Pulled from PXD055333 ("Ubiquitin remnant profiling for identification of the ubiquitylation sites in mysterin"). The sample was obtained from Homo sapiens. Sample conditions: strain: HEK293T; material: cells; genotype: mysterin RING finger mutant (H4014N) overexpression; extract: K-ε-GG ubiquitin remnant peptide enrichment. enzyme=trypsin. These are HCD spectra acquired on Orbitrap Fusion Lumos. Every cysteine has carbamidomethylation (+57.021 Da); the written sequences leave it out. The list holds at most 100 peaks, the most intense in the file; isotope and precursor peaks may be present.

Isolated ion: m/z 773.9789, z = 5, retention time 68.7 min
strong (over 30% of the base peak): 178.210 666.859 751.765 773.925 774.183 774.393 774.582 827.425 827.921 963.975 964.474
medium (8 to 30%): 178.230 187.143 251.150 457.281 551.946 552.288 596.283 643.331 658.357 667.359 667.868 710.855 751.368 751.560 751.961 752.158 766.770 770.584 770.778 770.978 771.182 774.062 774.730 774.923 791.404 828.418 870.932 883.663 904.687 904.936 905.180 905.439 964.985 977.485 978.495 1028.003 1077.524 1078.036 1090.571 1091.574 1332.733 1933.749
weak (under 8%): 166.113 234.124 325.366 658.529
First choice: LHSFESHK[+114.0429]DEIFQVQWSPHNETILASSGTDRR
Probability correct: 60%
Precursor neutral mass: 3864.858 Da
Marked peaks:
166.113: y2²⁺
827.425: y15²⁺
551.946: y15³⁺
870.932: y16²⁺
963.975: y17²⁺
1028.003: y18²⁺
1077.524: y19²⁺
251.150: b2
234.124: b4-H2O²⁺
596.283: b5-H2O
770.584: p-NH3⁵⁺
770.778: p-NH3⁵⁺ isotope
770.978: p-NH3⁵⁺ 2nd isotope
771.182: p-NH3⁵⁺ 3rd isotope
827.921: y15²⁺ isotope
828.418: y15²⁺ 2nd isotope
964.474: y17²⁺ isotope